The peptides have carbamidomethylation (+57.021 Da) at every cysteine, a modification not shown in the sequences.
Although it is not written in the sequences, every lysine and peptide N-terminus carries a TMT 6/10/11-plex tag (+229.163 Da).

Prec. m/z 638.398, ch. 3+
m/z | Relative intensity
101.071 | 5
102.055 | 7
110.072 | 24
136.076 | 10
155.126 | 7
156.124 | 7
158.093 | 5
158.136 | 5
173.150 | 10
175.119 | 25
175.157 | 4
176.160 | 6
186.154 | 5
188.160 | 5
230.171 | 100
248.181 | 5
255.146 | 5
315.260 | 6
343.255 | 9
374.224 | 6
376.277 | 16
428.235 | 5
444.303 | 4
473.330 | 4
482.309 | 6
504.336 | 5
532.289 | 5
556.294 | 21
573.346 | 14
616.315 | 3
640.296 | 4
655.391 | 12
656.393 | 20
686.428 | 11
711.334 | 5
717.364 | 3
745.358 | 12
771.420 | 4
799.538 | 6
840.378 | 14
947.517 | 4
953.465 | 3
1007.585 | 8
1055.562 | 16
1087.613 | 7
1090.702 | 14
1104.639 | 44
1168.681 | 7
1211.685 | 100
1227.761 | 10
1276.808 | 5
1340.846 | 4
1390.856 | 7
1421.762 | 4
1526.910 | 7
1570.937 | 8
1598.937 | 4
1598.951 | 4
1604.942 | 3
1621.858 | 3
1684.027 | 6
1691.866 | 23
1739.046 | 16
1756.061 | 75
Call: LTELHTQKQK
Est. probability: 0.99
Modified residues: only the fixed ones
Elemental formula: C77[13C]12H152N19[15N]3O23
Theoretical neutral mass: 1912.1714 Da
Share of listed intensity explained: 29%
Backbone bonds with an ion: 7 of 9
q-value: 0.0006
Organism: Homo sapiens
Order not shown by the fragments: T6-K8
Fragment annotation:
- 101.071: imm(Q)
- 102.055: imm(E)
- 110.072: imm(H)
- 230.171: whole tag
- 315.260: a1
- 343.255: b1
- 376.277: y1
- 444.303: b2
- 504.336: y2
- 573.346: b3
- 686.428: b4
- 1090.702: y5
- 1227.761: y6
- 1340.846: y7
- 1570.937: y9

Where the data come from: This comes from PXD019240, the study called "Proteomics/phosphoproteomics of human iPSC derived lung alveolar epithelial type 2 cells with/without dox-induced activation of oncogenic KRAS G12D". The biological source of the sample is Homo sapiens. Conditions of this sample: strain: iPSC line with NKX2-1 GFP and SFTPC tdTomato reporters; material: iPSC-derived alveolar epithelial type 2 cells; genotype: doxycycline-inducible KRAS G12D in AAVS1; extract: whole proteome; tmt mix: doxycycline vs vehicle. Proteolysis was carried out with trypsin. The spectra were recorded on Q Exactive HF-X. The peak lists were processed by MaxQuant, which moves fragments of known charge to their 1+ m/z.